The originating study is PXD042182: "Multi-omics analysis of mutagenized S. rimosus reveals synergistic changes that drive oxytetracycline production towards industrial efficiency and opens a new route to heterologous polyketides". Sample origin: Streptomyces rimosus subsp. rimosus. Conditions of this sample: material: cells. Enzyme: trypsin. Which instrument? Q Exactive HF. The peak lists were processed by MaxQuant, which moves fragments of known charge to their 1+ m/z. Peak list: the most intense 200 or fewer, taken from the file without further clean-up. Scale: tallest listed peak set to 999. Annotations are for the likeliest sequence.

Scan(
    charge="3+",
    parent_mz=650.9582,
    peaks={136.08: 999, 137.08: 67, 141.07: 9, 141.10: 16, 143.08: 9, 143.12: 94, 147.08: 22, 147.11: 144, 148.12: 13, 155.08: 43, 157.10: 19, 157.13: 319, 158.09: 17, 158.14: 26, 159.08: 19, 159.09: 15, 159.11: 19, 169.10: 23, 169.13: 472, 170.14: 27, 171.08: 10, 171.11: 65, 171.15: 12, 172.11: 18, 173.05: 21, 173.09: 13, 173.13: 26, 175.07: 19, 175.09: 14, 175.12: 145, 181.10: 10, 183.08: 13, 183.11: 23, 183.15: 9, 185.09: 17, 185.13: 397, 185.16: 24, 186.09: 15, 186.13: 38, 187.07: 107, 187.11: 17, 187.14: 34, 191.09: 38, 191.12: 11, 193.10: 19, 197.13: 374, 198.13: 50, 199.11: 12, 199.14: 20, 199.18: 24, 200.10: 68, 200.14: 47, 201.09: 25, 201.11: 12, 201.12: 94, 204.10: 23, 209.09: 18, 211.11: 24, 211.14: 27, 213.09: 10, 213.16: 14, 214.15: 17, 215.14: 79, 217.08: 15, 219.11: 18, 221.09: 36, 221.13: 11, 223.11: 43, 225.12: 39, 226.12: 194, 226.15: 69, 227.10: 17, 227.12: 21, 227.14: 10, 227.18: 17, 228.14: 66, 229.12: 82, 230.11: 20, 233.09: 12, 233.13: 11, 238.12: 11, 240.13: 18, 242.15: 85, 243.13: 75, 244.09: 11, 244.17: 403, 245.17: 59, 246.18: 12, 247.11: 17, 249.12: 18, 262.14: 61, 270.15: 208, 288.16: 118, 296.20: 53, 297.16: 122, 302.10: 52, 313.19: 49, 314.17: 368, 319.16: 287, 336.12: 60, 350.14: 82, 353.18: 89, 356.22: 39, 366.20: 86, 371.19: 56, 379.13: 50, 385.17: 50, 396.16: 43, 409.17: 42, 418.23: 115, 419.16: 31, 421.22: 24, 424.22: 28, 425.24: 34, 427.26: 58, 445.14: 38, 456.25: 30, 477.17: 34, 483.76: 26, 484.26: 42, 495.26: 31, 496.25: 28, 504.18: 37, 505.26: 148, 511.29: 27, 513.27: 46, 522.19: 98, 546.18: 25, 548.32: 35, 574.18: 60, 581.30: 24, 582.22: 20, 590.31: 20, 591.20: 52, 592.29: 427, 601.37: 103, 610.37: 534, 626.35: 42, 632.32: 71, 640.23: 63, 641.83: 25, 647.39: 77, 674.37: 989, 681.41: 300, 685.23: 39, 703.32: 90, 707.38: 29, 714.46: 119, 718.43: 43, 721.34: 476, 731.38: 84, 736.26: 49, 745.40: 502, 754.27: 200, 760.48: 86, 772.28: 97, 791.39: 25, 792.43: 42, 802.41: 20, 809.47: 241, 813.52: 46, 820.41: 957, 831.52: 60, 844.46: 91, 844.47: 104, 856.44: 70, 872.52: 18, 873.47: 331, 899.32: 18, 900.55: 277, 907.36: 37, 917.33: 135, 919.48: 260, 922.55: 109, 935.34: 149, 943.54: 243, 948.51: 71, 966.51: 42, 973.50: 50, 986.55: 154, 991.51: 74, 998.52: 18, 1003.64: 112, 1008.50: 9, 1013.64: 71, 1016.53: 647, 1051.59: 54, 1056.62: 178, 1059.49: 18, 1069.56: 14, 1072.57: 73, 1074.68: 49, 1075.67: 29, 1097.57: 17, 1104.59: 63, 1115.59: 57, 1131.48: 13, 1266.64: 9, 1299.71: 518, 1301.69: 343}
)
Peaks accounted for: 147.11 (y1 +K); 262.14 (y2 +D); 319.16 (y3 +G); 418.23 (y4 +V); 505.26 (y5 +S); 592.29 (y6 +S); 721.34 (y7 +E); 820.41 (y8 +V); 919.48 (y9 +V); 1016.53 (y10 +P); 221.09 (b2 +YG); 336.12 (b3 +D); 522.19 (b5 +GE); 772.28 (b7 +YS); 935.34 (b8 +Y); 703.32 (y7-H2O); 998.52 (y10-H2O); 581.30 (y11-H2O²⁺); 504.18 (b5-H2O); 754.27 (b7-H2O); 917.33 (b8-H2O); 193.10 (a2); 296.20 (PVV internal); 302.10 (DGE internal); 350.14 (GEY internal); 425.24 (PVVE internal); 136.08 (immonium Y); 137.08 (immonium Y isotope); 148.12 (y1 isotope)
Interpretation: YGDGEYSYPVVESSVGDK
Match probability: 99%
Alternatives: nothing close
Mods: none; Monoisotopic mass: 1949.8531 Da; Intensity explained: 30%; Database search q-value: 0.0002; Protein: Citrate synthase (gltA2, A0ABY3Z882); Species: Streptomyces rimosus